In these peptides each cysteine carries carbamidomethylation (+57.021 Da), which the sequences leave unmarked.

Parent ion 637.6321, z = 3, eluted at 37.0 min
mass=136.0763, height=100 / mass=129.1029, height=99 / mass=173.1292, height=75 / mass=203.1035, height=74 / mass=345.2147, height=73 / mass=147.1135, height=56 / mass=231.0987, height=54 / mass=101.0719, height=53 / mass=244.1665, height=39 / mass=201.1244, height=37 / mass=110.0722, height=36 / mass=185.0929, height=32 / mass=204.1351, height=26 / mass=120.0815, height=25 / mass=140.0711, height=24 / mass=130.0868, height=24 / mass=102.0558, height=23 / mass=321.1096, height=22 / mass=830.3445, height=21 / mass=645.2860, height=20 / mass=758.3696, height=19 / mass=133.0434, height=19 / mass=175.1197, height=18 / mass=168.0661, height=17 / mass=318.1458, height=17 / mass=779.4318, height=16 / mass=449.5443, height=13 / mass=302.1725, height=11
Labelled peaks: 147.1135 y_1 +K, 244.1665 y_2 +P, 345.2147 y_3 +T, 231.0987 b_2 +TE, 129.1029 y_1-H2O, 130.0868 y_1-NH3, 203.1035 a_2, 302.1725 internal-SLT, 102.0558 E immonium, 110.0722 H immonium, 133.0434 C(cam) immonium
Best match: TEEVECHTHGWSLTPK
Posterior probability: 0.90
Elemental formula: C82H123N23O28S; Monoisotopic mass: 1909.8629 Da; Mass error: +6.1 ppm; Matched intensity: 49%; From protein: Coagulation factor XIII B chain (F13B, A0A9L0S2P1); Protein positions: 246-261; Order not fixed by the main ion series: T1-E2, E3-L13

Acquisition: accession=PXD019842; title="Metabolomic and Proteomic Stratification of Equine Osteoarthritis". Sample organism: Equus caballus. Sample details: material: synovial fluid; extract: ProteoMiner depleted. Digestion was done with trypsin. MS instrument: Q Exactive.